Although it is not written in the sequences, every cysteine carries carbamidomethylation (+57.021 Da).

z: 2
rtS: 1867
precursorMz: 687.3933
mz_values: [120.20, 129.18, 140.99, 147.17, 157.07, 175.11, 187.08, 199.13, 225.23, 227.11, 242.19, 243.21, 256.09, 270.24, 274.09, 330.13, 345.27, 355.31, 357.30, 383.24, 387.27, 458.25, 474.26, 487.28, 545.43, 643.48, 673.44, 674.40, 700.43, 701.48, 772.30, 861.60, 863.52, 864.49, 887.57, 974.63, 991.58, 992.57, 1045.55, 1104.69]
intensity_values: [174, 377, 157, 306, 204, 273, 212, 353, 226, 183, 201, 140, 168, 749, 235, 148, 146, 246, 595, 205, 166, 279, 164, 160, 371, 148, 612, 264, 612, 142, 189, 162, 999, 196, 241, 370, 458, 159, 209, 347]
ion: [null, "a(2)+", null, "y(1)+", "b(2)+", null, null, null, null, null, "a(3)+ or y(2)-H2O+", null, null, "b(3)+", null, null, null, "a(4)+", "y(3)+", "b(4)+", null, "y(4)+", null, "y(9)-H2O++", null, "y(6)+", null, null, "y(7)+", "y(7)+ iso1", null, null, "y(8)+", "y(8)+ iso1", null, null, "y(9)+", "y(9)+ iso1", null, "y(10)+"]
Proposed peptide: GVIIQYGGQTPLK (99%)
PTMs: none | Elemental formula: C63H104N16O18 | Calculated monoisotopic mass: 1372.7715 Da | Precursor error: +0.4 ppm | Backbone bonds with an ion: 9 of 12 | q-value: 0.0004 | From protein: Carbamoyl phosphate synthase large chain (carB, P57244) | Protein positions: 637-649 | Precursor neutral mass: 1372.772 Da

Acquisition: Sample from Buchnera aphidicola str. APS (Acyrthosiphon pisum). Buchnera cells isolated from pea aphids, lysed (lysozyme, EDTA, Triton, DNase), pH 10, 5000g spins, 30,000g pellet in TET buffer; SDS-PAGE bands excised; C18 nanoLC-MS/MS on Orbitrap Fusion, HCD; SEQUEST/Proteome Discoverer. The sample: strain: APS (symbiont of Acyrthosiphon pisum); material: Buchnera cells isolated from pea aphids; host: Acyrthosiphon pisum line LSR1, 4th instar. The protease used was trypsin. Spectra were acquired on Orbitrap Fusion. MS2 resolution: low (0.5 m/z tolerance).